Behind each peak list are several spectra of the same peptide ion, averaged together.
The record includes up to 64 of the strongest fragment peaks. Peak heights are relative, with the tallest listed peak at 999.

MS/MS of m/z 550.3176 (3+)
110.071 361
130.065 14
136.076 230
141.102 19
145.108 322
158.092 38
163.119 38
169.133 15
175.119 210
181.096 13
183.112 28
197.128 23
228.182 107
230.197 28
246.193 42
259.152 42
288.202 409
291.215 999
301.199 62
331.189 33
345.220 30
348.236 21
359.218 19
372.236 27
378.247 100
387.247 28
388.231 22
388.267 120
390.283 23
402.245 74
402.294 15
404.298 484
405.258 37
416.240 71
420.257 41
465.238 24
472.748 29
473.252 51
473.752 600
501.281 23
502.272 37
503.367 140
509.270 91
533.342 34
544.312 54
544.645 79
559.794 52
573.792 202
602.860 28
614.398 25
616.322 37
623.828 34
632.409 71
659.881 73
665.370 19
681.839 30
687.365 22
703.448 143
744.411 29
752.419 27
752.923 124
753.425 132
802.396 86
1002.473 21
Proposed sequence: [iTRAQ4plex]-WNK[iTRAQ4plex]NDAEVLK[iTRAQ4plex]
Reliability: 0.99
Alternative assignments: nothing close
Modified residues: an iTRAQ 4-plex tag on the N-terminus, an iTRAQ 4-plex tag on K3 and an iTRAQ 4-plex tag on K10
Molecular formula: C66[13C]9H121N18[15N]3O20
Calculated mass: 1647.9310 Da
Intensity explained: 56%
Protein: Myosin-A (MyoA, Q8IDR3)
Peak annotations: y1 = 291.215, y2 = 404.298, y3 = 503.367, y4 = 632.409, y5 = 703.448, y8 2+ = 602.860, y8 3+ = 402.245, y9 2+ = 659.881, b1 = 331.189, b3 2+ = 359.218, b4 2+ = 416.240, b5 2+ = 473.752, b6 2+ = 509.270, b7 2+ = 573.792, y4-H2O = 614.398, b5-NH3 2+ = 465.238, precursor-H2O 3+ = 544.312, precursor-NH3 3+ = 544.645, internal NK[iTRAQ4plex] = 387.247, internal K[iTRAQ4plex]ND = 502.272, internal NK[iTRAQ4plex]ND = 616.322, cleaved tag = 145.108

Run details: Organism(s): Plasmodium falciparum. Fragment ions were generated by HCD.